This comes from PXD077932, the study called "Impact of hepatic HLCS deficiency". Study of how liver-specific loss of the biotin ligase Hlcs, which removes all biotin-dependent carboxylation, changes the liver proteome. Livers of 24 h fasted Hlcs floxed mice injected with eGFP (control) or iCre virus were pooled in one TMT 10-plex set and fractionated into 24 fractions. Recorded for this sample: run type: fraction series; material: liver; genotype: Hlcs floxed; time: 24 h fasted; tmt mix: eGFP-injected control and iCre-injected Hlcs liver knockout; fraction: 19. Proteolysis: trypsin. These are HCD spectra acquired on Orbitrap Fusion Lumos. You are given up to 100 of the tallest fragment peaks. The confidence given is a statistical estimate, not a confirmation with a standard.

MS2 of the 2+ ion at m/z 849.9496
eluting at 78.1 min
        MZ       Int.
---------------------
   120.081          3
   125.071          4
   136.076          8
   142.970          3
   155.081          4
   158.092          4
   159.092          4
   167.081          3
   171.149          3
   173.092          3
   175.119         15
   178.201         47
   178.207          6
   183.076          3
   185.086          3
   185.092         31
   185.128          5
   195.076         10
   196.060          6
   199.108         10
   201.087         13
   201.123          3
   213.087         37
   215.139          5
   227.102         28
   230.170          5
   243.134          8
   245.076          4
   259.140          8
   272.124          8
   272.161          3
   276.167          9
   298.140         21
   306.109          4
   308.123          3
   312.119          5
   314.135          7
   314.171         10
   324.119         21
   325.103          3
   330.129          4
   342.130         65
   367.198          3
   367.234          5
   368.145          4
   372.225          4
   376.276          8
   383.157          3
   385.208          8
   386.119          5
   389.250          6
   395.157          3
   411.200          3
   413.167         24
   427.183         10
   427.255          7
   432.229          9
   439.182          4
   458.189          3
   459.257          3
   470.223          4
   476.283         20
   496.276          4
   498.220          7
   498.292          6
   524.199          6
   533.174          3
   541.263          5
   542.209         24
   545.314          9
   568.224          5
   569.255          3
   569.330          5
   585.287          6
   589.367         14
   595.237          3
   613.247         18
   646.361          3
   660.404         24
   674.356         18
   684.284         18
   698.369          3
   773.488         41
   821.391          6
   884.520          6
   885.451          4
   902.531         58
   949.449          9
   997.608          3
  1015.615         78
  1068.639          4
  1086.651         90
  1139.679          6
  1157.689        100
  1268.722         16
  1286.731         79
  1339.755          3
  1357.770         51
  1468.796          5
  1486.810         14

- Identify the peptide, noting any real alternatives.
  DPEAEAALELALSITR
Confidence in the match: secure

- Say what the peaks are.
  158.09 is y1-17; 173.09 is int(EA-28); 175.12 is y1; 183.08 is int(EA-18); 185.09 is a2; 185.13 is int(AL); 195.08 is b2-18; 199.11 is int(PE-28); 201.09 is int(EA); 201.12 is int(LS); 213.09 is b2; 215.14 is int(IT); 227.10 is int(PE); 243.13 is int(LE); 259.14 is y2-17; 272.12 is int(AEA); 272.16 is int(ALS); 276.17 is y2; 298.14 is int(PEA); 312.12 is int(EAE-18); 314.14 is a3; 314.17 is int(ALE); 324.12 is b3-18; 330.13 is int(EAE); 342.13 is b3; 372.23 is y3-17; 385.21 is int(EAAL); 389.25 is y3; 395.16 is b4-18; 413.17 is b4; 427.18 is int(PEAE); 427.26 is int(ALEL); 459.26 is y4-17; 476.28 is y4; 498.22 is int(PEAEA); 524.20 is b5-18; 542.21 is b5; 569.26 is int(PEAEAA); 589.37 is y5; 595.24 is b6-18; 613.25 is b6; 660.40 is y6; 684.28 is b7; 773.49 is y7; 884.52 is y8-18; 902.53 is y8; 997.61 is y9-18; 1015.62 is y9; 1068.64 is y10-18; 1086.65 is y10; 1139.68 is y11-18; 1157.69 is y11; 1268.72 is y12-18; 1286.73 is y12; 1339.76 is y13-18; 1357.77 is y13; 1468.80 is y14-18; 1486.81 is y14

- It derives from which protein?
  Valine--tRNA ligase (Vars1, Q9Z1Q9), residues 1100 to 1115.

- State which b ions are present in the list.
  b2, b3, b4, b5, b6 and b7.

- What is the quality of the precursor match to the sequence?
  Calculation gives m/z 849.9491, hence an error of +0.6 ppm.